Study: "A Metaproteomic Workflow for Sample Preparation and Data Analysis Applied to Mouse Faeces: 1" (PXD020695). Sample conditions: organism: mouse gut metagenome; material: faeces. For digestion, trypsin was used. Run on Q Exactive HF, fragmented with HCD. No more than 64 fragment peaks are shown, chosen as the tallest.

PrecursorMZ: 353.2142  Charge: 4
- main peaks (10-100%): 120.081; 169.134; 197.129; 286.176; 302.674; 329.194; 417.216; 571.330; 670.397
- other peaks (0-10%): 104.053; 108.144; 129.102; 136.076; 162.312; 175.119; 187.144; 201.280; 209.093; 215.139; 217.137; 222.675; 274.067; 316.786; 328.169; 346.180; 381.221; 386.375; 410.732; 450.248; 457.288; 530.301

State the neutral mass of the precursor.
Evaluating 4 × (m/z − 1.00728) gives 1408.828 Da.

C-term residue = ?
Residue: arginine (R).

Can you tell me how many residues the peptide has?
13 amino acid residues.

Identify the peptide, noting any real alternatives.
MITLAIPVNKPGR
Match confidence: very strong, 99%

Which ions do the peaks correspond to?
ion	m/z
M immonium	104.053
y1	175.119
a2	217.137
int(TLA)	286.176
b3-H2O	328.169
y3	329.194
b3	346.180
y4	457.288
b5	530.301
y5	571.330
y6	670.397

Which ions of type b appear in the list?
b3 and b5.

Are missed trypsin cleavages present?
Count: 0.

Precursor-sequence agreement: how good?
The calculated m/z comes out at 353.2129, for an error of +3.7 ppm.

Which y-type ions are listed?
y1, y3, y4, y5 and y6.